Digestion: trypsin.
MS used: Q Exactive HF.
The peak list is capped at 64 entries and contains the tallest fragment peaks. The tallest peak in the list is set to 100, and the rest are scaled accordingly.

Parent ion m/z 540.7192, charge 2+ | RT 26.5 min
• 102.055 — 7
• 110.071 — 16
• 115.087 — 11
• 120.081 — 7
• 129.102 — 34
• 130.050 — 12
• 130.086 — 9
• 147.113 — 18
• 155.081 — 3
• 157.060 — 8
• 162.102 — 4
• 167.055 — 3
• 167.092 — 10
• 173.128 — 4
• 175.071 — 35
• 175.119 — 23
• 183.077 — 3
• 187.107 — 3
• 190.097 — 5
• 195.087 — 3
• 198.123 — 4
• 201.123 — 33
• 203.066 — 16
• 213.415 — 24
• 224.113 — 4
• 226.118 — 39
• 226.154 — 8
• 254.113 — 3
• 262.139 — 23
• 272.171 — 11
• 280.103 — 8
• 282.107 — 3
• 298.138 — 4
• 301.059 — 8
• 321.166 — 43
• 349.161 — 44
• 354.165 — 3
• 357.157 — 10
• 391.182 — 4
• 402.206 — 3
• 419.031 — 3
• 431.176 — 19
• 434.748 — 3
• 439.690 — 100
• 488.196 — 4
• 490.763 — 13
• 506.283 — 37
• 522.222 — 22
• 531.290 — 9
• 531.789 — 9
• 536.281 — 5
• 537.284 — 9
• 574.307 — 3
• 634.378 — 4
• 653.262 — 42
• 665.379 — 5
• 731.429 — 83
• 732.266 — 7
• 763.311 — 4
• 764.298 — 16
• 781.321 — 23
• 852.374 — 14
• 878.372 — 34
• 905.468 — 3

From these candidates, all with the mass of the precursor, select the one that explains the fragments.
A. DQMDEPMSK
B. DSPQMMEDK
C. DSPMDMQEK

DSPQMMEDK, listed as B. Counting the matched b and y ions gives 1 for A, 9 for B and 5 for C.

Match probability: 99%
Peak identities:
| m/z | ion |
|---|---|
| 147.113 | y1 +K |
| 262.139 | y2 +D |
| 391.182 | y3 +E |
| 522.222 | y4 +M |
| 653.262 | y5 +M |
| 781.321 | y6 +Q |
| 878.372 | y7 +P |
| 439.690 | y7 2+ |
| 203.066 | b2 +DS |
| 129.102 | y1-H2O |
| 130.086 | y1-NH3 |
| 763.311 | y6-H2O |
| 764.298 | y6-NH3 |
| 431.176 | y7-NH3 2+ |
| 282.107 | b3-H2O |
| 175.071 | a2 |
| 357.157 | internal-PQM |
| 488.196 | internal-PQMM |
| 732.266 | internal-PQMMED |
| 102.055 | E immonium |